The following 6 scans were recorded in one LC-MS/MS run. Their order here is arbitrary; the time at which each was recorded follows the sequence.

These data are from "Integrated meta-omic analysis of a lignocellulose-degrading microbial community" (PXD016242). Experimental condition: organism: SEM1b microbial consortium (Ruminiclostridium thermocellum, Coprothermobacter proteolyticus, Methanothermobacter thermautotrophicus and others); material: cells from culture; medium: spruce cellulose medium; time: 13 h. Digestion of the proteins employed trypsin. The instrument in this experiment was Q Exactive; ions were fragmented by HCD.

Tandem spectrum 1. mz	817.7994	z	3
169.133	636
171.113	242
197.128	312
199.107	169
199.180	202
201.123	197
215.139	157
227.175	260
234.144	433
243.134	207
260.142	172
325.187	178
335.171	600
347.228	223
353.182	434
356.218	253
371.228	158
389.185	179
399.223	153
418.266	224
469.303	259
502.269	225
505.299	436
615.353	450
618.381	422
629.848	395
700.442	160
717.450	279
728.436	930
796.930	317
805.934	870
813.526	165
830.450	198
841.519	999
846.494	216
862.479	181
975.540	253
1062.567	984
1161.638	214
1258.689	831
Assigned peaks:
mz,ion
234.144,y2
347.228,y3
418.266,y4
505.299,y5
618.381,y6
717.450,y7
846.494,y8
975.540,y9
1062.567,y10
1161.638,y11
1258.689,y12
629.848,y12^2
805.934,y16^2
862.479,y17^2
260.142,b2
389.185,b3
502.269,b4
615.353,b5
728.436,b6
841.519,b7
201.123,y4-NH3^2
796.930,y16-H2O^2
700.442,a6
813.526,a7
169.133,PV-CO internal
171.113,PT-CO internal
197.128,PV internal
199.107,PT internal
199.180,LL-CO internal
215.139,EL-CO internal
227.175,LL internal
243.134,EL internal
353.182,PGPT internal
356.218,ELL internal
371.228,KEL internal
469.303,ELLL internal
Possible sequences:
- MKELLLIPGPTPVSEEVLSALSK [99%]
RT (min): 52.0

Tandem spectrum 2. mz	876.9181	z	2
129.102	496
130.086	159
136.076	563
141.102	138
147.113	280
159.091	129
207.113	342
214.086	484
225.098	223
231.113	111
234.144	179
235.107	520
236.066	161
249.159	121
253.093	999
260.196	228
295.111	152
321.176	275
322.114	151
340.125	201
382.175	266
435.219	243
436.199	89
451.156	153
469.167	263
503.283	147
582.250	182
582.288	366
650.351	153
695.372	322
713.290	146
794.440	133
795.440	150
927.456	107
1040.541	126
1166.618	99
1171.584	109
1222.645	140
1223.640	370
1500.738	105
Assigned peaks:
mz,ion
147.113,y1
260.196,y2
503.283,y5
650.351,y6
927.456,y8
1040.541,y9
1171.584,y10
1500.738,y13
253.093,b2
340.125,b3
469.167,b4
582.250,b5
713.290,b6
129.102,y1-H2O
130.086,y1-NH3
322.114,b3-H2O
451.156,b4-H2O
225.098,a2
136.076,immonium Y
Possible sequences:
- DHSELMLNYFGADIK [99%]
RT (min): 36.5

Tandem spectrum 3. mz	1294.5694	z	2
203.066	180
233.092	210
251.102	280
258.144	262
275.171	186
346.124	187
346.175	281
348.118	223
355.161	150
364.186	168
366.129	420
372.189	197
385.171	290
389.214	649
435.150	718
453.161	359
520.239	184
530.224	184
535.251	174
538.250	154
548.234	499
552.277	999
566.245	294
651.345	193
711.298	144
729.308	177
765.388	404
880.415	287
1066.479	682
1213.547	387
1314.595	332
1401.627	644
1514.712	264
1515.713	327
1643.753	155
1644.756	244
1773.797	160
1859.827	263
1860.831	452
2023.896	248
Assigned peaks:
mz,ion
275.171,y2
389.214,y3
552.277,y4
651.345,y5
765.388,y6
880.415,y7
1066.479,y9
1213.547,y10
1314.595,y11
1401.627,y12
1514.712,y13
1643.753,y14
1859.827,y16
203.066,b2
366.129,b3
453.161,b4
566.245,b5
729.308,b6
258.144,y2-NH3
372.189,y3-NH3
535.251,y4-NH3
348.118,b3-H2O
435.150,b4-H2O
548.234,b5-H2O
711.298,b6-H2O
538.250,a5
233.092,YS-H2O internal
251.102,YS internal
346.124,SEE internal
346.175,YSL-H2O internal
364.186,YSL internal
1515.713,y13 M+1
1644.756,y14 M+1
1860.831,y16 M+1
Possible sequences:
- SDYSLYSEELSTFGEDNVYNQK [99%]
RT (min): 40.9

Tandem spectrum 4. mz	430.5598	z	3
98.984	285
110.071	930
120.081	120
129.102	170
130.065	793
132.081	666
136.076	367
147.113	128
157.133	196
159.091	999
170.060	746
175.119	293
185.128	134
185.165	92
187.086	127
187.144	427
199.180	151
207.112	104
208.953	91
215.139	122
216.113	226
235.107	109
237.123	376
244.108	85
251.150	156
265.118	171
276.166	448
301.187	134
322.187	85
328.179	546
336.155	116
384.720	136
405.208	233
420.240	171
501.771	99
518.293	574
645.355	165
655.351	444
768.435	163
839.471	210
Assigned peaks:
mz,ion
175.119,y1
276.166,y2
405.208,y3
518.293,y4
655.351,y5
328.179,y5^2
768.435,y6
384.720,y6^2
839.471,y7
420.240,y7^2
501.771,y8^2
157.133,AL-CO internal
185.128,AL internal
207.112,YA-CO internal
235.107,YA internal
237.123,TY-CO internal
251.150,LH internal
265.118,TY internal
322.187,ALH internal
336.155,TYA internal
110.071,immonium H
136.076,immonium Y
159.091,immonium W
Possible sequences:
- WTYALHLETR [99%]
RT (min): 20.6

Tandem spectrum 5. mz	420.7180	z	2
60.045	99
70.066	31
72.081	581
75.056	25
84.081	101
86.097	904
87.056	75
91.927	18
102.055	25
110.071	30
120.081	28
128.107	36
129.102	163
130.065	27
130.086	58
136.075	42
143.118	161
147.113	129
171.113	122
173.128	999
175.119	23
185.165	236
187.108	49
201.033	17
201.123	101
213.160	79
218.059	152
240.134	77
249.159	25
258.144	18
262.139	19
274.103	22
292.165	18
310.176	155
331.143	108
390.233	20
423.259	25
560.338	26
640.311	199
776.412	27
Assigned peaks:
mz,ion
147.113,y1
310.176,y2
423.259,y3
640.311,y5
201.123,b2
258.144,b3
129.102,y1-H2O
130.086,y1-NH3
292.165,y2-H2O
240.134,b3-H2O
60.045,a1
173.128,a2
143.118,LG-CO internal
171.113,LG internal
218.059,GC(cam) internal
331.143,LGC(cam) internal
84.081,immonium K-NH3
86.097,immonium L/I
136.075,immonium Y
Possible sequences:
- SLGC(cam)IYK [99%]
RT (min): 14.4

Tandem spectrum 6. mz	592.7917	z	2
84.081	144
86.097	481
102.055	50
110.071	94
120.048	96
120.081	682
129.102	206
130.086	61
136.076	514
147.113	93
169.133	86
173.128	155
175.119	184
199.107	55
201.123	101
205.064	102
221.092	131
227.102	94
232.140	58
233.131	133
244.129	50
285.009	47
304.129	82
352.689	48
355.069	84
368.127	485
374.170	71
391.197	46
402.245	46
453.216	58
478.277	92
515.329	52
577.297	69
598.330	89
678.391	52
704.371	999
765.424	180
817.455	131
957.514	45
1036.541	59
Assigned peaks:
mz,ion
175.119,y1
232.140,y2
478.277,y4
704.371,y6
352.689,y6^2
817.455,y7
221.092,b2
368.127,b3
957.514,y9-CH4SO
304.129,b3-CH4SO
199.107,PE-CO internal
205.064,GM(ox) internal
227.102,PE internal
374.170,PEF internal
86.097,immonium L/I
102.055,immonium E
120.081,immonium F
136.076,immonium Y
Possible sequences:
- YGM(ox)IPEFVGR [99%]
RT (min): 23.3